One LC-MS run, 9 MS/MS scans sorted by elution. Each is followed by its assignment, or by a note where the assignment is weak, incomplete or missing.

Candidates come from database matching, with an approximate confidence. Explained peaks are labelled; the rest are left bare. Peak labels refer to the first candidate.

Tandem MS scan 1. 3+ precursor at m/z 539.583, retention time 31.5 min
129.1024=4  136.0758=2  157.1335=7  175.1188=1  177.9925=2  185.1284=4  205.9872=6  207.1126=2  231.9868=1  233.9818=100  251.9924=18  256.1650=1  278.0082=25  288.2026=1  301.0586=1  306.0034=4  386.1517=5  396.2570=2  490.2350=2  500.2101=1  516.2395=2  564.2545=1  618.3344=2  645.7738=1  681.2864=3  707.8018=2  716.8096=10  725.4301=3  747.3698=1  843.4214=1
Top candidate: no peptide assigned
Neutral mass: 1615.727 Da

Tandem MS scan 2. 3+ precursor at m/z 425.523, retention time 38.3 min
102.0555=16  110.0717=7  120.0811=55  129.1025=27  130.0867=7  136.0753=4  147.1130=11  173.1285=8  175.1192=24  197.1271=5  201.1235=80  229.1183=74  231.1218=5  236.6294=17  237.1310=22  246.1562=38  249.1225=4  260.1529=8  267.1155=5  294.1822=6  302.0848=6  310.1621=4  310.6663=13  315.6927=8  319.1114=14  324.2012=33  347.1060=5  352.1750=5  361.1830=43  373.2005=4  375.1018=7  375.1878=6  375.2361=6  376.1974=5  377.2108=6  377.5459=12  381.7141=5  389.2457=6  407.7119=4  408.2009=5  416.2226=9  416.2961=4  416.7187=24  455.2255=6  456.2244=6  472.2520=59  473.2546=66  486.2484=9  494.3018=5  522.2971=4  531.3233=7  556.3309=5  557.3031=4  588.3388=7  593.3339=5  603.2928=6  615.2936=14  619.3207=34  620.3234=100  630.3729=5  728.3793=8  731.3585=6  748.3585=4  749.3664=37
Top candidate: unidentified
Neutral mass: 1273.547 Da

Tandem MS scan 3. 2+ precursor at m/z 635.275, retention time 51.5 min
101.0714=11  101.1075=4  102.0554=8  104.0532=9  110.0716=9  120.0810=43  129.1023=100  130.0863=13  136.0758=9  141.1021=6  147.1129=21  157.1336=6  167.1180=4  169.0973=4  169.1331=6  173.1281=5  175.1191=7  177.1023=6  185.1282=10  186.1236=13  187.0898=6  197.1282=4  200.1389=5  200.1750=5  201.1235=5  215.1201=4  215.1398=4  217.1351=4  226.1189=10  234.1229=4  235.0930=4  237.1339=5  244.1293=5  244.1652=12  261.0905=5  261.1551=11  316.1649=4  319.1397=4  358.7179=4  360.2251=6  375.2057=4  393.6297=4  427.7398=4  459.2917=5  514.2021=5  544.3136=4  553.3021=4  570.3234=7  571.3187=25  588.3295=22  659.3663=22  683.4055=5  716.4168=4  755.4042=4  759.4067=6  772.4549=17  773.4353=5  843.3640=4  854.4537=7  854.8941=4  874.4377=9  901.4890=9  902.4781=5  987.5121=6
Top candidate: not identified
Neutral mass: 1268.535 Da
Some peaks fit a peptide that may have been co-isolated: KALEQLNGFELAGRPMK, charge 3, m/z 634.68; its peaks: y1 147.1129, b2 200.1389, y3 375.2057, b5 570.3234, y5 588.3295, y6 659.3663, b6 683.4055, y7 772.4549, y8 901.4890

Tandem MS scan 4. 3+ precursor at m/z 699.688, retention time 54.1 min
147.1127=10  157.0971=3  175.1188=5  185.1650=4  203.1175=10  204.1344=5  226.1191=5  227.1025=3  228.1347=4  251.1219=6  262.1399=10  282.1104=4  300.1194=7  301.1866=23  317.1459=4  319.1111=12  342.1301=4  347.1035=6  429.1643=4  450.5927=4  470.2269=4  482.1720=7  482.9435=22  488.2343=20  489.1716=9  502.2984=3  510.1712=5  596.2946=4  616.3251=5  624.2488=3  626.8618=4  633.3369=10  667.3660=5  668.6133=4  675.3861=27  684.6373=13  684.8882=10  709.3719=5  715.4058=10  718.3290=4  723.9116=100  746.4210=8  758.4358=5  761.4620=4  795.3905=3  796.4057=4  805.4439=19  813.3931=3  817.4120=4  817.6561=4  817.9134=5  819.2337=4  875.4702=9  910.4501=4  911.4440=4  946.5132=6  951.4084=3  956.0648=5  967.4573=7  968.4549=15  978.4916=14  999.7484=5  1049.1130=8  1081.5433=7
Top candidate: no reliable match
Neutral mass: 2096.042 Da

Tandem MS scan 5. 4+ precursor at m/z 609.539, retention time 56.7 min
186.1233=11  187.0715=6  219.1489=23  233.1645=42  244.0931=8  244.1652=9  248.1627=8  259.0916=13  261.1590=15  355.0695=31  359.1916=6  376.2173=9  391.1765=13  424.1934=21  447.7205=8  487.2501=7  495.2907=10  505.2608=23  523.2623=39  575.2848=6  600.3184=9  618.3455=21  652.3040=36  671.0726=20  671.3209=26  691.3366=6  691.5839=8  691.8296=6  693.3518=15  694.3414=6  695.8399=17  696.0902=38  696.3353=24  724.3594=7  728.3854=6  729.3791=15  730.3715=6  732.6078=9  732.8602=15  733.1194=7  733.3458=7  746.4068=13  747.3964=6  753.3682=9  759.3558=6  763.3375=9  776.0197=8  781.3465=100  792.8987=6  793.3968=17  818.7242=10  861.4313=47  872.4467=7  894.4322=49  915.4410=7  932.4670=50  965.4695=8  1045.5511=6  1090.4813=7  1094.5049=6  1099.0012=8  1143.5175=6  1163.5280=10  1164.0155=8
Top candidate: no confident match
Neutral mass: 2434.127 Da
Some peaks fit a peptide that may have been co-isolated: HSQAVEELADQLEQTK, charge 3, m/z 609.30; its peaks: y2 248.1627, y3 376.2173, b4 424.1934, y4 505.2608, b5 523.2623, y5 618.3455, b6 652.3040, y6 746.4068, b7 781.3465, y7 861.4313, b8 894.4322, y8 932.4670, b9 965.4695, y9 1045.5511

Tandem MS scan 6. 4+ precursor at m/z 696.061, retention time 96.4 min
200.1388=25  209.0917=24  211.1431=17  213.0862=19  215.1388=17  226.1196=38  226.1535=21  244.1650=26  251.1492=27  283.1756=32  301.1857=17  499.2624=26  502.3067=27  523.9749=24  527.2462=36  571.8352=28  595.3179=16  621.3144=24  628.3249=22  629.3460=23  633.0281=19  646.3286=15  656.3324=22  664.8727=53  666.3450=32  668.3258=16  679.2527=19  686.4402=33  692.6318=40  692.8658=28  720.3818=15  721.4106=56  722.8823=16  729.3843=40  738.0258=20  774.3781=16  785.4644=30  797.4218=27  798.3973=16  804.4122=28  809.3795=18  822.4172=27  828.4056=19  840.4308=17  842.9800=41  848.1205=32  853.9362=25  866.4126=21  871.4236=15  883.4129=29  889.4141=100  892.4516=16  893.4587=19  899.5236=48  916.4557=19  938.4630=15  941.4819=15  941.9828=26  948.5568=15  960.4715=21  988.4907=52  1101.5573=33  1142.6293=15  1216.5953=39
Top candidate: none found
Neutral mass: 2780.215 Da

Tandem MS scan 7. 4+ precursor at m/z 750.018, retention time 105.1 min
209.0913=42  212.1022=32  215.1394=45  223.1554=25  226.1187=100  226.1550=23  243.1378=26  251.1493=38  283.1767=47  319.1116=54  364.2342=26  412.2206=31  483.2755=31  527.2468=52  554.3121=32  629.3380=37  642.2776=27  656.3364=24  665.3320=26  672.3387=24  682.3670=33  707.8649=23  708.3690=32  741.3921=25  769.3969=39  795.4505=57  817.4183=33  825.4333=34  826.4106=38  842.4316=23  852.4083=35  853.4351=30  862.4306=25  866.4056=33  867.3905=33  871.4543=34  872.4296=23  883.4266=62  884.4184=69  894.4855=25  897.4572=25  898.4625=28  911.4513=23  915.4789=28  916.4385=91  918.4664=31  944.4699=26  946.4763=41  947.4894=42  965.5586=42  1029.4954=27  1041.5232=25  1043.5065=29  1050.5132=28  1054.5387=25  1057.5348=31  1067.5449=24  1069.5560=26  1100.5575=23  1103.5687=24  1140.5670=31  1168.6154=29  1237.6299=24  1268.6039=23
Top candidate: unidentified
Neutral mass: 2996.043 Da

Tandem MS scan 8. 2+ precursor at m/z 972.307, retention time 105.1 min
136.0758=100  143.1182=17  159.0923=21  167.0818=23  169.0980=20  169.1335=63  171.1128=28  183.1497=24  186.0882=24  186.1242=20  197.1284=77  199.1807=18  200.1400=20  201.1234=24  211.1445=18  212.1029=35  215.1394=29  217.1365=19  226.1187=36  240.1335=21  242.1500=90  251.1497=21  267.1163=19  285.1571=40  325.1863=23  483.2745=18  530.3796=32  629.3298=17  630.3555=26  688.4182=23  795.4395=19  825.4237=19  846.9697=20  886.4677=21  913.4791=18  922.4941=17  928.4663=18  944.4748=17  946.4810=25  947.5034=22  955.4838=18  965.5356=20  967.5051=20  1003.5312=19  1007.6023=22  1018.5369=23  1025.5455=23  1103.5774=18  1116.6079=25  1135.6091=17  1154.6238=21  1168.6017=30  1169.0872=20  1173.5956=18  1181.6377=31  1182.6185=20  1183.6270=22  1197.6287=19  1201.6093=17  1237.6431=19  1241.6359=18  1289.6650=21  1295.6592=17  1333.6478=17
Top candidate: no confident match
Neutral mass: 1942.599 Da

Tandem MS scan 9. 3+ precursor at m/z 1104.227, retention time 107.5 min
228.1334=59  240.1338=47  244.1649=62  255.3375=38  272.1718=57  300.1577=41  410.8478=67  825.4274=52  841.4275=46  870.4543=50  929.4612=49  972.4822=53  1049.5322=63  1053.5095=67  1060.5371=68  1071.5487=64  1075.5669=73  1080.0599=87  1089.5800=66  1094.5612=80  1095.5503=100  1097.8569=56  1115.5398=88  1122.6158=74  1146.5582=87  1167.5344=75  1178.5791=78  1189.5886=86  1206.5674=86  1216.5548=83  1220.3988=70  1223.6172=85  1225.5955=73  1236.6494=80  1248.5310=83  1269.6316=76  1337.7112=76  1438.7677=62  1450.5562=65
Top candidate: none found
Neutral mass: 3309.659 Da

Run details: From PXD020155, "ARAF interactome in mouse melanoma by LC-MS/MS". The analysed material came from Mus musculus. Sample conditions: strain: NRAS-mutated mouse melanoma cells; material: cultured melanoma cells; medium: HAM F-12 with 10% fetal bovine serum; extract: anti-ARAF immunoprecipitation, on-bead tryptic digest. The proteins had been digested by trypsin. The spectra come from Q Exactive HF-X, and fragmentation was by HCD.